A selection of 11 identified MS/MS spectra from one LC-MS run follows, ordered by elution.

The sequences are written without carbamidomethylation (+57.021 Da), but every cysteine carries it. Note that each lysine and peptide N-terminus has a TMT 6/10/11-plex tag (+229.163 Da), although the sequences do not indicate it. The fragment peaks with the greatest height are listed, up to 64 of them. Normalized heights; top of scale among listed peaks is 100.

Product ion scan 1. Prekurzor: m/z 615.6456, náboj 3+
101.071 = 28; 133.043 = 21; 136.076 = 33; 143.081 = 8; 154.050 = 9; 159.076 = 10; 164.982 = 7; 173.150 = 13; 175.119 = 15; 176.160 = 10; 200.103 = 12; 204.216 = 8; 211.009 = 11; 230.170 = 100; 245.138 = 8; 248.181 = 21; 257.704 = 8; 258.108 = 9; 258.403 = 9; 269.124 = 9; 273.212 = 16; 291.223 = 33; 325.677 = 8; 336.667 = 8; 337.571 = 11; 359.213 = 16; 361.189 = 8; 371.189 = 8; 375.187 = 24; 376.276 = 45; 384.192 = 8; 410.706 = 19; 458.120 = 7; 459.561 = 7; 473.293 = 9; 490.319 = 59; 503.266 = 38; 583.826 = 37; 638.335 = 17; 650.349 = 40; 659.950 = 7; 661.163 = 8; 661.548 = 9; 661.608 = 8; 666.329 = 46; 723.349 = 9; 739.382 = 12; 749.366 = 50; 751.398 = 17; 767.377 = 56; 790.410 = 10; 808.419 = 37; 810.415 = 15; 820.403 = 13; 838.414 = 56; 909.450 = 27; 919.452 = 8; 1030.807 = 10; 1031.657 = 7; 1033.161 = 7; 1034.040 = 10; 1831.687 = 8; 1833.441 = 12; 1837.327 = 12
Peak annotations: 101.071 (immonium Q), 133.043 (immonium C(cam)), 136.076 (immonium Y), 143.081 (int AA), 159.076 (int GT), 200.103 (int AQ), 230.170 (whole tag), 325.677 (y3++), 359.213 (b1), 376.276 (y1), 473.293 (y2-NH3), 490.319 (y2), 503.266 (b3), 638.335 (a4), 650.349 (y3), 666.329 (b4), 739.382 (a5), 749.366 (b5-H2O), 751.398 (y4), 767.377 (b5), 790.410 (y5-H2O), 808.419 (y5), 810.415 (a6), 820.403 (b6-H2O), 838.414 (b6), 909.450 (b7), 919.452 (y6-NH3)
Shortlist:
1) ESGYTAAQGTCNK 99%
Chemical formula: C71[13C]8H127N19[15N]2O27S
Calculated monoisotopic mass: 1843.9140 Da
Mass error: +0.5 ppm

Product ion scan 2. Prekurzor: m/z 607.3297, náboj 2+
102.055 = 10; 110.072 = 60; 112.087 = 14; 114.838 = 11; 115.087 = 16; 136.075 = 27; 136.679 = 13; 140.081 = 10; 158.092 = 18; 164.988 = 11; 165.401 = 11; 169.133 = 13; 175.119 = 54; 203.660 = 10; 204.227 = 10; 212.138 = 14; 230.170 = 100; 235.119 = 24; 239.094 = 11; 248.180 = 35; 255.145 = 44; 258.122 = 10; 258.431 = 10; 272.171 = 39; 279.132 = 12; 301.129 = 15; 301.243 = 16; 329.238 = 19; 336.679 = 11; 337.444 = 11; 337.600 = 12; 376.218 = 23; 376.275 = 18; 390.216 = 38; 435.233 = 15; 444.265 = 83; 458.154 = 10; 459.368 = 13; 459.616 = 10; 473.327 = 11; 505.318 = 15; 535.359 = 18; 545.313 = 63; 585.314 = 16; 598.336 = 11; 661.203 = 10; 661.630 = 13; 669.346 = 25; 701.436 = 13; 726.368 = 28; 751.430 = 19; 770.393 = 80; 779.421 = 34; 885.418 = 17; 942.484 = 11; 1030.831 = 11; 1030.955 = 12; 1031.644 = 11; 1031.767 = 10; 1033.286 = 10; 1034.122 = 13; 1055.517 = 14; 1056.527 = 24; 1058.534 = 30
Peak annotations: 110.072 (immonium H), 112.087 (immonium R-NH3), 136.075 (immonium Y), 158.092 (y1-NH3), 175.119 (y1), 230.170 (whole tag), 235.119 (int PH), 255.145 (y2-NH3), 272.171 (y2), 301.129 (int HY), 301.243 (a1), 329.238 (b1), 390.216 (b5++), 435.233 (y3), 444.265 (b2), 545.313 (b3), 669.346 (y5), 751.430 (a5), 770.393 (y6), 779.421 (b5), 885.418 (y7), 942.484 (b6)
Shortlist:
1) VDTPHYPR 99%
Chemical formula: C52[13C]4H85N14[15N]O15
Calculated monoisotopic mass: 1212.6454 Da
Mass error: -0.5 ppm

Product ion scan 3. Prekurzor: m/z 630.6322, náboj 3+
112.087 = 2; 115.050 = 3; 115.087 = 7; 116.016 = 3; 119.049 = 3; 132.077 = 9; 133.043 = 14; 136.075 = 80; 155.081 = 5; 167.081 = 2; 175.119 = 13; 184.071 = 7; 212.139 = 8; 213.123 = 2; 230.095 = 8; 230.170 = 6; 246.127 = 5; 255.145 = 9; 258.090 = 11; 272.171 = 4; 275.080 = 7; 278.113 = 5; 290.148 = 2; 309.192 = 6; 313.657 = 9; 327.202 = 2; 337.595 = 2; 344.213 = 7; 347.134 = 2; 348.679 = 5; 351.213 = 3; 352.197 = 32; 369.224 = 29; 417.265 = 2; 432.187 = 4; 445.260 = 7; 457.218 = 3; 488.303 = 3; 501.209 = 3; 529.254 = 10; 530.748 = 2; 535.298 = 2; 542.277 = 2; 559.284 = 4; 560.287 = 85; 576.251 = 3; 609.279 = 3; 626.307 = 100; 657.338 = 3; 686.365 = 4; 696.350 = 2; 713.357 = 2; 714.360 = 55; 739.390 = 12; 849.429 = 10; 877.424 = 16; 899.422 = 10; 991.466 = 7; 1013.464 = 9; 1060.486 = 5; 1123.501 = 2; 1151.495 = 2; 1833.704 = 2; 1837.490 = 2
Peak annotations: 112.087 (immonium R-NH3), 133.043 (immonium C(cam)), 136.075 (immonium Y), 155.081 (int PG), 175.119 (y1), 230.095 (int PC-CO), 230.170 (whole tag), 255.145 (y2-NH3), 258.090 (int PC), 272.171 (y2), 275.080 (int NC), 278.113 (int YN), 313.657 (y5++), 344.213 (b1), 351.213 (y3-H2O), 352.197 (y3-NH3), 369.224 (y3), 417.265 (a2), 432.187 (int PGYN), 445.260 (b2), 529.254 (y4), 542.277 (b3-H2O), 560.287 (b3), 609.279 (y5-NH3), 626.307 (y5), 657.338 (b4), 686.365 (a5), 696.350 (b5-H2O), 714.360 (b5), 739.390 (y6), 849.429 (a6), 877.424 (b6), 899.422 (y7), 991.466 (b7), 1013.464 (y8), 1123.501 (a8), 1151.495 (b8)
Shortlist:
1) NTDPGYNCLPCPPR 99%
Chemical formula: C77[13C]4H125N22[15N]O25S2
Calculated monoisotopic mass: 1888.8763 Da
Mass error: -0.8 ppm

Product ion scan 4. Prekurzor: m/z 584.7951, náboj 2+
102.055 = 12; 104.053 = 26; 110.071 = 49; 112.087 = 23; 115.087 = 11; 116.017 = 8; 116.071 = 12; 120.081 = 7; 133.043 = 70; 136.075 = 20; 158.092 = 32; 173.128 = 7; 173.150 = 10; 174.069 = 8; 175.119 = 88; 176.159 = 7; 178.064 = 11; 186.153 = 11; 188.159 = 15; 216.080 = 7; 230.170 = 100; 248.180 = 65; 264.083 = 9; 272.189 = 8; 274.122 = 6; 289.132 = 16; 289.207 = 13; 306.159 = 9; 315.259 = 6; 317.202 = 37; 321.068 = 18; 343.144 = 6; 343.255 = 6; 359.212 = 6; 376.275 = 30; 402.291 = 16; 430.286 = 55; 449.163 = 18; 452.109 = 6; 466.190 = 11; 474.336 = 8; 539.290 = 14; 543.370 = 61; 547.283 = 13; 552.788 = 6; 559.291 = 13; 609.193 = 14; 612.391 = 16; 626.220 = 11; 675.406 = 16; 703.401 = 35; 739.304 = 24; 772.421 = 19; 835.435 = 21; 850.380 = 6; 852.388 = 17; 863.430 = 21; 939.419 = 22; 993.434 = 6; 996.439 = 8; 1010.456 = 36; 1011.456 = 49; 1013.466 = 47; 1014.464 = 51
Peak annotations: 104.053 (immonium M), 112.087 (immonium R-NH3), 133.043 (immonium C(cam)), 158.092 (y1-NH3), 175.119 (y1), 230.170 (whole tag), 289.132 (y2-NH3), 289.207 (a1), 306.159 (y2), 317.202 (b1), 402.291 (a2), 430.286 (b2), 449.163 (y3-NH3), 452.109 (int CCM), 466.190 (y3), 543.370 (b3), 609.193 (y4-NH3), 626.220 (y4), 675.406 (a4), 703.401 (b4), 739.304 (y5), 835.435 (a5), 852.388 (y6), 863.430 (b5)
Shortlist:
1) SILCCMR 99%
Chemical formula: C44[13C]4H86N13[15N]O13S3
Calculated monoisotopic mass: 1167.5765 Da
Mass error: -0.8 ppm

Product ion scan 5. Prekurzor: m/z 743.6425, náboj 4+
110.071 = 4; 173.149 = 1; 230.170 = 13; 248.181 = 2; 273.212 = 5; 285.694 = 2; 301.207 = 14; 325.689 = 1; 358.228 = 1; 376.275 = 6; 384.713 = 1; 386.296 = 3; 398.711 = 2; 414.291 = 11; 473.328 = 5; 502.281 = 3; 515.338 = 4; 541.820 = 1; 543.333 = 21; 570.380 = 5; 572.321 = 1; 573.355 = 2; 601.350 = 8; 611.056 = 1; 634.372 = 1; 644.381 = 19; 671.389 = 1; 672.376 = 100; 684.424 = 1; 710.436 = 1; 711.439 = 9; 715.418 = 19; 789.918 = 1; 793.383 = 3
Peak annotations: 230.170 (whole tag), 285.694 (y3++), 358.228 (b1), 376.275 (y1), 473.328 (y2), 502.281 (b3), 570.380 (y3), 573.355 (a4), 601.350 (b4), 684.424 (y4), 789.918 (y13++)
Shortlist:
1) QGSVPPLQNQDPPGASENLENPPK 90%
Chemical formula: C123[13C]8H209N33[15N]2O43
Calculated monoisotopic mass: 2970.5453 Da
Mass error: -1.5 ppm

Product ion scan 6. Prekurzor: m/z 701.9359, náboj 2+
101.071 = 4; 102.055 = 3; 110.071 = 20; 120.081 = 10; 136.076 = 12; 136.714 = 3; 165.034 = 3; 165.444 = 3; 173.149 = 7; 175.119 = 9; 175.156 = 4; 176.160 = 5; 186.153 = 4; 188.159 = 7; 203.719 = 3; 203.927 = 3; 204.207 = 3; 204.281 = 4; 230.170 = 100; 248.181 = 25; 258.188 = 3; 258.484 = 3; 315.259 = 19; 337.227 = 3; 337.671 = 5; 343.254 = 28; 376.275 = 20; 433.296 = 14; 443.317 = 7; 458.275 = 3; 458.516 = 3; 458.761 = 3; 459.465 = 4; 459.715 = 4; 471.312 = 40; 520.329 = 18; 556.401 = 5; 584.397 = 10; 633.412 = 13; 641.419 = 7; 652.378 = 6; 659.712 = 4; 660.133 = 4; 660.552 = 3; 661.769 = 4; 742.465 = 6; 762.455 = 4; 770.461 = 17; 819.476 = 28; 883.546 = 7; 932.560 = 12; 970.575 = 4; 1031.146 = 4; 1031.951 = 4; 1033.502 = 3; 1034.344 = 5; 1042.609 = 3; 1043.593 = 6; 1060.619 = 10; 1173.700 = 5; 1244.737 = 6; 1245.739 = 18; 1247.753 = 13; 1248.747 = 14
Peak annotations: 101.071 (immonium Q), 102.055 (immonium E), 230.170 (whole tag), 315.259 (a1), 343.254 (b1), 376.275 (y1), 433.296 (y2), 443.317 (a2), 458.275 (y7-NH3++), 471.312 (b2), 520.329 (y3), 556.401 (a3), 584.397 (b3), 633.412 (y4), 641.419 (b4), 742.465 (a5), 762.455 (y5), 770.461 (b5), 819.476 (y6), 883.546 (b6), 932.560 (y7), 970.575 (b7), 1042.609 (y8-H2O), 1043.593 (y8-NH3), 1060.619 (y8)
Shortlist:
1) LQIGELSGK 99%
Chemical formula: C57[13C]8H113N13[15N]2O18
Calculated monoisotopic mass: 1401.8597 Da
Mass error: -1.8 ppm

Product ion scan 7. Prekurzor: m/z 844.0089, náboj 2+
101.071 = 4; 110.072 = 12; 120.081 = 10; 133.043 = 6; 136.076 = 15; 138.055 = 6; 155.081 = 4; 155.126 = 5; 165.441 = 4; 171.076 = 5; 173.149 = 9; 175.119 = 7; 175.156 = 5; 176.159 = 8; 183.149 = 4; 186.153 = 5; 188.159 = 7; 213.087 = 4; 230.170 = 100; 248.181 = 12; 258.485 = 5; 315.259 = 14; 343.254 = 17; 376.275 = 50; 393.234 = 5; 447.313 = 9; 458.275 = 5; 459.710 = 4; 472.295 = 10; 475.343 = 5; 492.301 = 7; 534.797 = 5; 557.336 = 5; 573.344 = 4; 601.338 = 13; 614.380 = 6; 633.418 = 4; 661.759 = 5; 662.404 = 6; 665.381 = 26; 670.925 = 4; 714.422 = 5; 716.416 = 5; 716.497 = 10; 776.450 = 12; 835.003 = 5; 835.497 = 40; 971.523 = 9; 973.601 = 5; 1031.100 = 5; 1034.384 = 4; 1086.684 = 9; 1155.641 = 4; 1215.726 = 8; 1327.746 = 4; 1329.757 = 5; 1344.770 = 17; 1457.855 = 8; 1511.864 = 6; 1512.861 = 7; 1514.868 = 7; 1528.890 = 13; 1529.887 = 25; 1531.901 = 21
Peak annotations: 101.071 (immonium Q), 230.170 (whole tag), 315.259 (a1), 343.254 (b1), 376.275 (y1), 472.295 (b2), 573.344 (a3), 601.338 (b3), 714.422 (b4), 716.497 (y4), 835.003 (prec-H2O++), 835.497 (prec-NH3++), 971.523 (b6), 973.601 (y6), 1086.684 (y7), 1155.641 (b8), 1215.726 (y8), 1327.746 (y9-NH3), 1344.770 (y9)
Shortlist:
1) IEELQEALRK 99%
Chemical formula: C69[13C]8H133N17[15N]2O22
Calculated monoisotopic mass: 1686.0082 Da
Mass error: -2.9 ppm

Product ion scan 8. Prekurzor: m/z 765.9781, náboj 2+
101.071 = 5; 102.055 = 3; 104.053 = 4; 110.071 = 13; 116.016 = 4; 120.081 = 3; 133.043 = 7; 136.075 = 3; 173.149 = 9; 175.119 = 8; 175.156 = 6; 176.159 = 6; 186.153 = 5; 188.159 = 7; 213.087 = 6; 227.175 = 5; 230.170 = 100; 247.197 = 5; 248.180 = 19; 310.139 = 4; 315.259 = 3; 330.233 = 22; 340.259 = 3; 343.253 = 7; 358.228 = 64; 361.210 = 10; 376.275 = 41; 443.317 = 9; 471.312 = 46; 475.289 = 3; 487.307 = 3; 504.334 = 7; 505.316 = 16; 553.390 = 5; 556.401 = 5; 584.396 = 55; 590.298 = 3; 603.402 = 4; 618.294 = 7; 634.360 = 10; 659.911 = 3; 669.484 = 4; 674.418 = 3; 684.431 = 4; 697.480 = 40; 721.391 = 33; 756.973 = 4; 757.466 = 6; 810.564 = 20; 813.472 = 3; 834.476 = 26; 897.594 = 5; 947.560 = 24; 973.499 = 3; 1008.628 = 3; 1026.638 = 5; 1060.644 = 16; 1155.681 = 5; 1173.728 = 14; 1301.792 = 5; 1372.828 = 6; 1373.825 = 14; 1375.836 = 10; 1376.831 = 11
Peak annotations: 101.071 (immonium Q), 102.055 (immonium E), 227.175 (int LL), 230.170 (whole tag), 330.233 (a1), 340.259 (int LLL), 358.228 (b1), 376.275 (y1), 443.317 (a2), 471.312 (b2), 487.307 (y2-H2O), 505.316 (y2), 556.401 (a3), 584.396 (b3), 634.360 (y3), 669.484 (a4), 697.480 (b4), 721.391 (y4), 756.973 (prec-H2O++), 757.466 (prec-NH3++), 810.564 (b5), 834.476 (y5), 897.594 (b6), 947.560 (y6), 1008.628 (b7-H2O), 1026.638 (b7), 1060.644 (y7), 1155.681 (b8), 1173.728 (y8)
Shortlist:
1) QLLLLSEEK 99%
Chemical formula: C64[13C]8H125N13[15N]2O20
Calculated monoisotopic mass: 1529.9434 Da
Mass error: -1.2 ppm

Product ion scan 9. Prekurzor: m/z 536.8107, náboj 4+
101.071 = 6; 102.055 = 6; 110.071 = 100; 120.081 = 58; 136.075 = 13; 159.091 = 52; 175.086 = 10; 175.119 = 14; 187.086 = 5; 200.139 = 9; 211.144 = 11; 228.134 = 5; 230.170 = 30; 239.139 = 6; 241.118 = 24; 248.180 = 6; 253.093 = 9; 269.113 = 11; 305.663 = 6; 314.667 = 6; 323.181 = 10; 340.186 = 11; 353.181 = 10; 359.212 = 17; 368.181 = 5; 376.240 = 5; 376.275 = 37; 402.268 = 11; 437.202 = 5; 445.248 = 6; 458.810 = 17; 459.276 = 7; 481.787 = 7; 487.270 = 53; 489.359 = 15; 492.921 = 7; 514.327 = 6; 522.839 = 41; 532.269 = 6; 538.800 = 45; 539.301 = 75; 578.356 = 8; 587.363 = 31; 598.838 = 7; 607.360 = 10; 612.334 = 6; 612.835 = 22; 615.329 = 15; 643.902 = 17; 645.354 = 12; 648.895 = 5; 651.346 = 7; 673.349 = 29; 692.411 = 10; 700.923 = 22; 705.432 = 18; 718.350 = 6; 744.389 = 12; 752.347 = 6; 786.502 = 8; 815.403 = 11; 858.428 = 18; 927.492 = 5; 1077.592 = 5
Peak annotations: 101.071 (immonium Q), 102.055 (immonium E), 159.091 (immonium W), 230.170 (whole tag), 359.212 (b1), 376.275 (y1), 402.268 (y5++), 458.810 (y6++), 459.276 (a2), 487.270 (b2), 514.327 (y7-NH3++), 522.839 (y7++), 578.356 (y8-H2O++), 587.363 (y8++), 643.902 (y9++), 645.354 (a3), 673.349 (b3), 692.411 (y10-NH3++), 700.923 (y10++), 744.389 (b4), 786.502 (y5-NH3), 858.428 (b5)
Shortlist:
1) EQWANLEQLSAIRK 95%
Chemical formula: C90[13C]8H160N24[15N]2O27
Calculated monoisotopic mass: 2143.2155 Da
Mass error: -0.9 ppm

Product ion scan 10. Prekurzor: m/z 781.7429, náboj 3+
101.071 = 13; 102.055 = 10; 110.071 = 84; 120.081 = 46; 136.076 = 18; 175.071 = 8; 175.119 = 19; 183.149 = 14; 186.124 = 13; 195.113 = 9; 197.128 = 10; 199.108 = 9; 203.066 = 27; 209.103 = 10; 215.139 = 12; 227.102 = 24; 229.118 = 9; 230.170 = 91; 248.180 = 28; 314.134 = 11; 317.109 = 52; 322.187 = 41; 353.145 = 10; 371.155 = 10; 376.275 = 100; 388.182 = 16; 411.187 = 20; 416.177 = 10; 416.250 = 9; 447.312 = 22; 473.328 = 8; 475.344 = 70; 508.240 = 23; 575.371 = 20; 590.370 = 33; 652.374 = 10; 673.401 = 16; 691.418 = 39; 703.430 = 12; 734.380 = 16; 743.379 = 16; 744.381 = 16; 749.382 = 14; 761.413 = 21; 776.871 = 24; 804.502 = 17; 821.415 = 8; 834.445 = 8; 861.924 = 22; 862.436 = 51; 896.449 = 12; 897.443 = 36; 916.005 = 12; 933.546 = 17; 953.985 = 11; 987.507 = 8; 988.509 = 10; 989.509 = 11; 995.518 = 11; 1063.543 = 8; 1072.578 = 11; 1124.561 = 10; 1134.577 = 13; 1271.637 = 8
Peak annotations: 101.071 (immonium Q), 102.055 (immonium E), 110.071 (immonium H), 120.081 (immonium F), 175.119 (y1), 230.170 (whole tag), 322.187 (y2), 416.250 (b1), 734.380 (b4), 821.415 (y7), 834.445 (a5), 862.436 (b5), 1063.543 (y9), 1072.578 (b7), 1134.577 (y10), 1271.637 (y11)
Shortlist:
1) WFNGQPIHAELSPVTDFR 99%
Chemical formula: C106[13C]4H160N27[15N]O29
Calculated monoisotopic mass: 2342.2011 Da
Mass error: +2.5 ppm

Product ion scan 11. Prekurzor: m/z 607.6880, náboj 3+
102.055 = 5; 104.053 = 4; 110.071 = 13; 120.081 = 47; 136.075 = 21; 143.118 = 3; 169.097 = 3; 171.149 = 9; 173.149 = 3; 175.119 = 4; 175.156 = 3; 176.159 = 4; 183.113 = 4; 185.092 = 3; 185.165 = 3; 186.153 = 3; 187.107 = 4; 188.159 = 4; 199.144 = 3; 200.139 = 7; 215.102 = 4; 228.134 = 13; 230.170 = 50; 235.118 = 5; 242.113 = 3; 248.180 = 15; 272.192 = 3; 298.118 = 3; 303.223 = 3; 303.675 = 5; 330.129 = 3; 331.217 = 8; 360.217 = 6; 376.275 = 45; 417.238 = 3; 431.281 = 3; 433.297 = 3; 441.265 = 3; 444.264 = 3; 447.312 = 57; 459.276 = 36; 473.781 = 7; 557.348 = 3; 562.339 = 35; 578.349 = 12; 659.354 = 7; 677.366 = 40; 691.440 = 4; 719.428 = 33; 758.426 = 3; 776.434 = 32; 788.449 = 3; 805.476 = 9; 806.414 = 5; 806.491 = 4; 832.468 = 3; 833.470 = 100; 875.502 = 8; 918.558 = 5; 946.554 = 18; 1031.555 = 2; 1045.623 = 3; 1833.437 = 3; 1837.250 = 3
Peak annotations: 120.081 (immonium F), 171.149 (int VV-CO), 187.107 (int VD-CO), 199.144 (int VV), 200.139 (int LN-CO), 215.102 (int VD), 228.134 (int LN), 230.170 (whole tag), 303.223 (a1), 330.129 (int VDD), 331.217 (b1), 376.275 (y1), 431.281 (a2), 441.265 (b2-H2O), 447.312 (y2), 459.276 (b2), 562.339 (y3), 578.349 (a3), 659.354 (y4-H2O), 677.366 (y4), 719.428 (b4), 758.426 (y5-H2O), 776.434 (y5), 805.476 (a5), 833.470 (b5), 875.502 (y6), 918.558 (a6), 946.554 (b6), 1045.623 (b7)
Shortlist:
1) TQFLNIVVDDAK 99%
Chemical formula: C77[13C]8H139N17[15N]2O24
Calculated monoisotopic mass: 1820.0449 Da
Mass error: -1.5 ppm

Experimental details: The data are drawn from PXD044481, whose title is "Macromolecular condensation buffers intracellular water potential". Sampled organism(s): Mus musculus. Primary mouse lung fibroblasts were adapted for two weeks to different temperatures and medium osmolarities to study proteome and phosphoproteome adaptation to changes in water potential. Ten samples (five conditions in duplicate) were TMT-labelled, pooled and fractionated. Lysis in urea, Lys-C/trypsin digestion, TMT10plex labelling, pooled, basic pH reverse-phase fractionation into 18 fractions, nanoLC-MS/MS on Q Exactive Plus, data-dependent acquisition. Recorded for this sample: material: primary lung fibroblasts; tmt channels: control, hypoosmotic, hyperosmotic, low temperature, high temperature (duplicates) mixed in one run. enzyme=trypsin. MS2 fragmentation method: HCD.